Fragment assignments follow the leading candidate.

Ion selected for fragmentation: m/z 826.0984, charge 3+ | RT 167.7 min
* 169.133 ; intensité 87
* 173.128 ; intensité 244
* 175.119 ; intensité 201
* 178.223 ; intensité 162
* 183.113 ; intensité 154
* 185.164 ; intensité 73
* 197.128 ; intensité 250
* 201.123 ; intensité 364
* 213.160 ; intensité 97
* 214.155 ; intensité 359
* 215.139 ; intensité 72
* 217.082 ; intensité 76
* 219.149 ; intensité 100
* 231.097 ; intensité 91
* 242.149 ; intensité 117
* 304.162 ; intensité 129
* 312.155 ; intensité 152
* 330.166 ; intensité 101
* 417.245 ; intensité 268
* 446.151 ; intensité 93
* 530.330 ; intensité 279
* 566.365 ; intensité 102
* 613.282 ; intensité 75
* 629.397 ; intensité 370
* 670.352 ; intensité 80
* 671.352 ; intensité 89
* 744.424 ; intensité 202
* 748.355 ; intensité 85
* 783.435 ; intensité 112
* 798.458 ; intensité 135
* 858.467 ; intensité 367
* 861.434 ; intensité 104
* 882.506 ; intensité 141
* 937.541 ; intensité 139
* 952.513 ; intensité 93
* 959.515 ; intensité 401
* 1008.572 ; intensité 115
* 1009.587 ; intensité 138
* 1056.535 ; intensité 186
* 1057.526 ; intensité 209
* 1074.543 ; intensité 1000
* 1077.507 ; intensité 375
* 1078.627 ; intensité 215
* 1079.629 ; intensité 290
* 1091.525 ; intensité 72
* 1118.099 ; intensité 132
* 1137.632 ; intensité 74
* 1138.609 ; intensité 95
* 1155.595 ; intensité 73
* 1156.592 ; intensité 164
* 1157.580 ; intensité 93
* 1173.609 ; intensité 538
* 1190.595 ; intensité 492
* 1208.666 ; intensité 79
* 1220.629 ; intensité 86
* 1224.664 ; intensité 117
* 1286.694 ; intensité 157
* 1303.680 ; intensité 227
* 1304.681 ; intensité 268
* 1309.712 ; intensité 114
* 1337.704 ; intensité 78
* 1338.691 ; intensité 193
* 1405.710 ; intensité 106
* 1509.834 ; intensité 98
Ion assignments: 173.128 (a2), 175.119 (y1), 183.113 (b2-H2O), 185.164 (int. LV-CO), 201.123 (b2), 213.160 (int. LV), 217.082 (int. DT), 231.097 (int. TE), 304.162 (y2), 312.155 (b3-H2O), 330.166 (b3), 417.245 (y3), 446.151 (int. DTND), 530.330 (y4), 629.397 (y5), 744.424 (y6), 858.467 (y7), 959.515 (y8), 1056.535 (y9-H2O), 1074.543 (y9), 1077.507 (b9), 1155.595 (y10-H2O), 1156.592 (y10-NH3), 1173.609 (y10), 1190.595 (b10), 1286.694 (y11), 1303.680 (b11), 1304.681 (b11 13C)
Best match: VTELEDKFDLLVDTNDVILER
Probability: 0.99
Modified residues: none
Elemental formula: C109H178N26O39
Theoretical neutral mass: 2475.2744 Da
Mass error: -0.4 ppm
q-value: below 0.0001

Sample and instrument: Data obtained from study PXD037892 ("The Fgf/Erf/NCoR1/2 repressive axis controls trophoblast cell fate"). The origin of the sample is Mus musculus. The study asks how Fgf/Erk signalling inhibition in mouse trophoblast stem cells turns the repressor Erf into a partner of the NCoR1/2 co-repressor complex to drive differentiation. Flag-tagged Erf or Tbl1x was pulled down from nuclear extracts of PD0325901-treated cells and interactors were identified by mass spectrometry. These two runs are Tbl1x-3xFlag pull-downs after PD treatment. Conditions of this sample: strain: TSGFP trophoblast stem cell line; material: trophoblast stem cells; genotype: Tbl1x-3xFlag overexpression; treatment: PD0325901; dose: 3 µM; extract: anti-FLAG co-immunoprecipitation of nuclear extract, on-bead digest; method: Orbitrap Fusion Lumos. The enzyme used for digestion was trypsin. MS2 fragmentation method: HCD.